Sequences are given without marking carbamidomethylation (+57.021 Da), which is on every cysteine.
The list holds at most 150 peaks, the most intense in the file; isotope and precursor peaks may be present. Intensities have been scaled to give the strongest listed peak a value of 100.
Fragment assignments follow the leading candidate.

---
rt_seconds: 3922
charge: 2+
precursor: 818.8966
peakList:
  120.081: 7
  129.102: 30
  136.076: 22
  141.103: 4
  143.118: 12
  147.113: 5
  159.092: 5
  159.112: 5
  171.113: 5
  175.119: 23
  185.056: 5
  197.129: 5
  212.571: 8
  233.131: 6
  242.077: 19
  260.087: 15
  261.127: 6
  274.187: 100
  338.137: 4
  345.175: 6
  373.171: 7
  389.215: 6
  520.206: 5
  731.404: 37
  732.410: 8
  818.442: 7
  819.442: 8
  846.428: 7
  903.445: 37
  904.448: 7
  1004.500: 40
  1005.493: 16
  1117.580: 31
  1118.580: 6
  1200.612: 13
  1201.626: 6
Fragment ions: y1 175.119, y2 274.187, y3 389.215, y7 731.404, y8 846.428, y9 903.445, y10 1004.500, y11 1117.580, b3 260.087, b4 373.171, b5 520.206, y12-CH4SO 1200.612, b2-H2O 185.056, b3-H2O 242.077, a4 345.175, GL-CO internal 143.118, GL internal 171.113, LM[+15.9949]-CO internal 233.131, LM[+15.9949] internal 261.127, y7 M+1 732.410, y9 M+1 904.448, y11 M+1 1118.580
Likeliest peptide: DSGLM[+15.9949]LTGDGSVVDVR
Confidence: 99%
Also possible: none
Molecular formula: C66H113N19O27S
Error: +0.8 ppm
Matched intensity: 76%
Bond coverage: 10 of 15
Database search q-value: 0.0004
Residues the ladder does not order: D1-G3, G10-V13

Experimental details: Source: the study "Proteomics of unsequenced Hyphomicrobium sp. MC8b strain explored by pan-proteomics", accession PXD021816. Sample source (organism): Hyphomicrobium sp. MC8b. Experimental condition: strain: MC8b; material: cells; medium: mineral minimal medium; time: exponential phase; genome: PRJEB40967. Protease for the digest: trypsin. MS used: Q Exactive HF.